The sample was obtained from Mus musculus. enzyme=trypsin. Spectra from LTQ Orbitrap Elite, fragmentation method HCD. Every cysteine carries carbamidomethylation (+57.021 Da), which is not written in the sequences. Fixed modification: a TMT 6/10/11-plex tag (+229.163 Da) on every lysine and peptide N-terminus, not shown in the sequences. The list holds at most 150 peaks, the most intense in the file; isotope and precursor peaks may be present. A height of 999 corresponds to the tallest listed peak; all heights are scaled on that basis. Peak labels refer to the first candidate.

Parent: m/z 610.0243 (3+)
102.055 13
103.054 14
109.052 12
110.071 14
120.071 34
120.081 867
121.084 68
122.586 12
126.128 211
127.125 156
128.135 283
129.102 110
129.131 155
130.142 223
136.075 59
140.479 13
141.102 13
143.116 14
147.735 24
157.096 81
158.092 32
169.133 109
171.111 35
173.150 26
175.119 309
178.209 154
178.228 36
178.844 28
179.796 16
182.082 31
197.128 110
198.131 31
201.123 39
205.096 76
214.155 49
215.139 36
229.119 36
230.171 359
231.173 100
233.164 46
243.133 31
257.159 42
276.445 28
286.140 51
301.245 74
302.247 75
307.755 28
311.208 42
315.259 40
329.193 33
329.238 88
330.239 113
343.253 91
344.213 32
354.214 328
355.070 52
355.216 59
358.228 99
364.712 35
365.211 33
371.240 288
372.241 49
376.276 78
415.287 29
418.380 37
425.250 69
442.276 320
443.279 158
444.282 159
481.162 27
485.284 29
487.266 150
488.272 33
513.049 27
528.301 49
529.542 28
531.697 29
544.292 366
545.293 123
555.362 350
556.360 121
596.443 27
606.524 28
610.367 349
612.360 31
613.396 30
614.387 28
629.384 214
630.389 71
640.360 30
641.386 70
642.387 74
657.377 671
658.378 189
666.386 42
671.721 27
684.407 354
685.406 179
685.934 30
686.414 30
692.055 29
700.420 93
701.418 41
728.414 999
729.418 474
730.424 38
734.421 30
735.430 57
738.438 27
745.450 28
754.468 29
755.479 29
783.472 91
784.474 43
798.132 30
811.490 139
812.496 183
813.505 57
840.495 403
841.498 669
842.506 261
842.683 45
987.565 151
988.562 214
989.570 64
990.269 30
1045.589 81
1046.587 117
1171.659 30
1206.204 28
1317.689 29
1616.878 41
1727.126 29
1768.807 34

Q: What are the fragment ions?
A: 175.119 y1, 371.240 y3, 442.276 y4, 555.362 y5, 684.407 y6, 783.472 y7, 840.495 y8, 987.565 y9, 358.228 b1, 487.266 b2, 544.292 b3, 657.377 b4, 728.414 b5, 841.498 b6, 988.562 b7, 1045.589 b8, 158.092 y1-NH3, 257.159 y2-NH3, 354.214 y3-NH3, 425.250 y4-NH3, 666.386 y6-H2O, 485.284 y9-H2O++, 629.384 a4, 700.420 a5, 813.505 a6, 129.102 int GV-CO, 157.096 int GV, 169.133 int PV-CO, 171.111 int GL, 197.128 int PV, 201.123 int VE-CO, 205.096 int FG, 215.139 int EL-CO, 229.119 int VE, 243.133 int EL, 286.140 int GVE, 102.055 imm E, 120.081 imm F, 230.171 cleaved tag, 126.128 reporter, 127.125 reporter, 128.135 reporter, 129.131 reporter, 130.142 reporter, 121.084 imm F M+1, 198.131 int PV M+1, 231.173 cleaved tag M+1, 355.216 y3-NH3 M+1, 372.241 y3 M+1, 443.279 y4 M+1, 488.272 b2 M+1, 545.293 b3 M+1, 630.389 a4 M+1, 658.378 b4 M+1, 685.406 y6 M+1, 686.414 y6 M+2, 701.418 a5 M+1, 729.418 b5 M+1, 730.424 b5 M+2, 784.474 y7 M+1, 842.506 b6 M+1, 989.570 b7 M+1

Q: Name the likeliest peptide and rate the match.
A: QEGLALFGVELAPVR
Probability: 0.99

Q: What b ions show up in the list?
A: b1, b2, b3, b4, b5, b6, b7 and b8.

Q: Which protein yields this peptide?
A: Pre-B-cell leukemia transcription factor-interacting protein 1 (Pbxip1, Q3TVI8), residues 593 to 607.